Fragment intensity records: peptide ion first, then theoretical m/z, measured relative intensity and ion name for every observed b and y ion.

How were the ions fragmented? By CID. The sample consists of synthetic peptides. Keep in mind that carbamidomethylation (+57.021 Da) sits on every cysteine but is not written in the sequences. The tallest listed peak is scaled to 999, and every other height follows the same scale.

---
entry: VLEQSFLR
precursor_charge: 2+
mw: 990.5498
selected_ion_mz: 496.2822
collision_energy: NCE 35
mz: [175.119, 213.160, 261.655, 288.203, 342.202, 390.206, 435.271, 446.748, 470.261, 522.303, 557.293, 650.362, 704.361, 779.405, 817.445, 892.489]
i: [70, 330, 40, 130, 90, 140, 130, 120, 80, 260, 40, 330, 30, 999, 50, 60]
ion: ["y1", "b2", "y4++", "y2", "b3", "y6++", "y3", "y7++", "b4", "y4", "b5", "y5", "b6", "y6", "b7", "y7"]

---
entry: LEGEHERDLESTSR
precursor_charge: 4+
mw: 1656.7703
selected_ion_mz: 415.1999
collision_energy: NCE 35
mz: [225.619, 243.134, 262.151, 283.632, 322.814, 360.509, 363.199, 404.196, 432.534, 450.231, 472.555, 482.246, 483.717, 515.569, 540.259, 546.768, 579.273, 604.781, 615.297, 648.297]
i: [10, 90, 40, 10, 20, 20, 60, 230, 50, 130, 999, 10, 90, 709, 20, 60, 10, 50, 20, 10]
ion: ["y4++", "b2", "y2", "b5++", "b8+++", "b9+++", "y3", "y7++", "b11+++", "y4", "y12+++", "y8++", "b8++", "y13+++", "b9++", "y9++", "y5", "b10++", "y10++", "b11++"]

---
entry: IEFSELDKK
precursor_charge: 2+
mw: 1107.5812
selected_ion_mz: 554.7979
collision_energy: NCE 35
mz: [243.134, 275.208, 390.202, 433.735, 477.234, 498.256, 503.319, 606.277, 632.361, 719.361, 834.388, 866.462, 962.483, 995.504]
i: [280, 250, 60, 320, 20, 190, 80, 40, 70, 270, 250, 999, 30, 100]
ion: ["b2", "y2", "b3", "y7++", "b4", "y8++", "y4", "b5", "y5", "b6", "b7", "y7", "b8", "y8"]

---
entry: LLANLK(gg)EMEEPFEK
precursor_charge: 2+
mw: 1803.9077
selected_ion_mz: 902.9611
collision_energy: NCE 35
mz: [276.155, 412.255, 423.224, 455.205, 520.277, 525.340, 640.795, 643.326, 649.319, 691.853, 697.337, 754.359, 765.387, 767.477, 778.362, 789.877, 829.908, 846.419, 909.402, 1027.560, 1038.445, 1156.603, 1280.583, 1285.646, 1393.667, 1507.710, 1529.767, 1578.747, 1658.809]
i: [30, 70, 40, 10, 999, 90, 90, 20, 290, 20, 110, 280, 40, 430, 300, 500, 80, 599, 160, 160, 609, 340, 460, 539, 150, 60, 60, 70, 90]
ion: ["y2", "b4", "y3", "y7++", "y4", "b5", "y9++", "b10++", "y5", "b11++", "y10++", "y11++", "b12++", "b6", "y6", "y12++", "b13++", "y13++", "y7", "b8", "y8", "b9", "y9", "b10", "y10", "y11", "b12", "y12", "b13"]

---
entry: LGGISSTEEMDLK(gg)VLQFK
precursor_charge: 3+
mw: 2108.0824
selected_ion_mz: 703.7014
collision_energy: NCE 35
mz: [228.134, 294.181, 317.700, 341.218, 422.240, 428.250, 438.769, 495.311, 515.282, 535.324, 552.824, 616.330, 618.344, 634.392, 682.866, 738.356, 745.373, 747.387, 787.890, 797.911, 841.427, 844.432, 874.415, 876.530, 884.943, 908.461, 941.485, 969.996, 981.996, 989.614, 998.506, 1005.456, 1104.641, 1120.483, 1233.567, 1235.682, 1475.705]
i: [80, 70, 10, 110, 100, 40, 40, 90, 20, 130, 30, 40, 60, 200, 90, 40, 40, 70, 40, 130, 410, 40, 50, 170, 999, 50, 160, 290, 30, 90, 669, 20, 40, 40, 20, 30, 20]
ion: ["b3", "y2", "y5++", "b4", "y3", "b5", "y6++", "y7++", "b6", "y4", "y8++", "b7", "y9++", "y5", "y10++", "b13++", "b8", "y11++", "b14++", "y12++", "y13++", "b15++", "b9", "y6", "y14++", "b16++", "y15++", "y16++", "b17++", "y7", "y17++", "b10", "y8", "b11", "b12", "y9", "b13"]

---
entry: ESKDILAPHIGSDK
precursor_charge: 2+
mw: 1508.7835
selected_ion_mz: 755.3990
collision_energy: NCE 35
mz: [345.177, 406.193, 460.204, 469.259, 519.277, 573.288, 581.317, 583.314, 647.362, 656.336, 682.346, 686.372, 690.878, 824.426, 854.462, 937.510, 991.521, 1050.594, 1104.605, 1165.621, 1363.685]
i: [38, 269, 115, 38, 346, 192, 77, 77, 115, 192, 384, 230, 960, 999, 38, 768, 77, 269, 192, 230, 115]
ion: ["b3", "y4", "b4", "y9++", "y5", "b5", "b11++", "y11++", "y12++", "y6", "b13++", "b6", "y13++", "y8", "b8", "y9", "b9", "y10", "b10", "y11", "b13"]

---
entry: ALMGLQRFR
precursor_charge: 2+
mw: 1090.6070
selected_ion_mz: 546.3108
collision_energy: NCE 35
mz: [175.119, 185.128, 303.677, 316.169, 322.187, 360.219, 373.190, 385.721, 388.730, 454.250, 459.255, 478.288, 486.274, 510.792, 606.347, 614.333, 719.431, 770.434, 776.453, 907.493, 917.503]
i: [367, 285, 122, 82, 469, 82, 204, 41, 387, 999, 102, 122, 122, 326, 224, 61, 82, 591, 326, 204, 632]
ion: ["y1", "b2", "y4++", "b3", "y2", "y5++", "b4", "b7++", "y6++", "y7++", "b8++", "y3", "b5", "y8++", "y4", "b6", "y5", "b7", "y6", "y7", "b8"]

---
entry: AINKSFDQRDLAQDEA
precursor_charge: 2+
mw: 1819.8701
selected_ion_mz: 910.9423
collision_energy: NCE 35
mz: [299.171, 334.124, 427.266, 462.183, 514.298, 533.220, 588.294, 644.836, 646.304, 654.297, 661.367, 680.354, 744.384, 761.860, 776.394, 801.897, 818.882, 866.418, 875.424, 917.432, 1045.491, 1060.553, 1160.518, 1175.580, 1288.664, 1307.586, 1359.702, 1394.618, 1487.760, 1522.713, 1636.756]
i: [20, 10, 60, 40, 60, 40, 40, 50, 50, 20, 50, 60, 170, 120, 889, 599, 230, 230, 70, 50, 999, 80, 150, 260, 220, 170, 210, 380, 20, 30, 20]
ion: ["b3", "y3", "b4", "y4", "b5", "y5", "b10++", "b11++", "y6", "y11++", "b6", "b12++", "b13++", "y13++", "b7", "b14++", "y14++", "b15++", "y15++", "y8", "y9", "b9", "y10", "b10", "b11", "y11", "b12", "y12", "b13", "y13", "y14"]

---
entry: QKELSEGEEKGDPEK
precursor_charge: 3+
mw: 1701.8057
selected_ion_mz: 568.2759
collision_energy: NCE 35
mz: [337.179, 373.208, 401.701, 494.733, 545.257, 559.254, 602.770, 659.312, 665.810, 673.352, 714.336, 715.362, 723.833, 778.857, 787.881]
i: [32, 999, 63, 111, 32, 127, 127, 111, 222, 16, 16, 32, 270, 32, 16]
ion: ["y6++", "y3", "y7++", "y9++", "y5", "y10++", "y11++", "y12++", "b12++", "y6", "b13++", "b6", "y13++", "b14++", "y14++"]